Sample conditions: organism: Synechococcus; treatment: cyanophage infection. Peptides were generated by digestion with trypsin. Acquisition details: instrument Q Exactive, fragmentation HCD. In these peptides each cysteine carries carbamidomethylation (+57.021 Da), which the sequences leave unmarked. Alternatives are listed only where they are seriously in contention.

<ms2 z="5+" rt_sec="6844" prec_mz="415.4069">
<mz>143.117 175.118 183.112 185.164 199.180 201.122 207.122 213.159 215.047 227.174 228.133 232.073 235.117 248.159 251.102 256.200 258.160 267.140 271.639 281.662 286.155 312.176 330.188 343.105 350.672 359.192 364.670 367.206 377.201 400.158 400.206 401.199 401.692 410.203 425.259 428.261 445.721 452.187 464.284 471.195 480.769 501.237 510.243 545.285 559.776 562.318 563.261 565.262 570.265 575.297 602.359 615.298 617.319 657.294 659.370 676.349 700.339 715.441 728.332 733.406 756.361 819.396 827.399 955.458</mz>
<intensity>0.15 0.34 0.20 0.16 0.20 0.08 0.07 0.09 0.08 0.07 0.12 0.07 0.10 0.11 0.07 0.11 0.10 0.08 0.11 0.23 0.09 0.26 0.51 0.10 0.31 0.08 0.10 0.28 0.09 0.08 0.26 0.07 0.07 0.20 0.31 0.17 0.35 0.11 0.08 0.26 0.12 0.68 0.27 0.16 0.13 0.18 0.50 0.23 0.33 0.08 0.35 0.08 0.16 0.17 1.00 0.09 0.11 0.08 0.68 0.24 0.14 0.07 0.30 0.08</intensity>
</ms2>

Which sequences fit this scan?
AGADHIYVQVEACPHLHR
Estimated confidence: 99%

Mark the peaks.
m/z 659.37: y5
m/z 501.24: y8-H2O 2+
m/z 728.33: b7
m/z 330.19: y5 2+
m/z 445.72: y7 2+
m/z 175.12: y1
m/z 425.26: y3
m/z 827.40: b8
m/z 510.24: y8 2+
m/z 312.18: y2
m/z 281.66: y4 2+
m/z 410.20: y6 2+
m/z 562.32: y4
m/z 559.78: y9 2+
m/z 228.13: internal VQ
m/z 452.19: b5
m/z 700.34: a7
m/z 364.67: b7 2+
m/z 235.12: internal PH
m/z 955.46: b9
m/z 615.30: y10-NH3 2+
m/z 819.40: y6
m/z 232.07: internal AC
m/z 401.20: y17 5+
m/z 207.12: internal PH-CO
m/z 401.69: y6-NH3 2+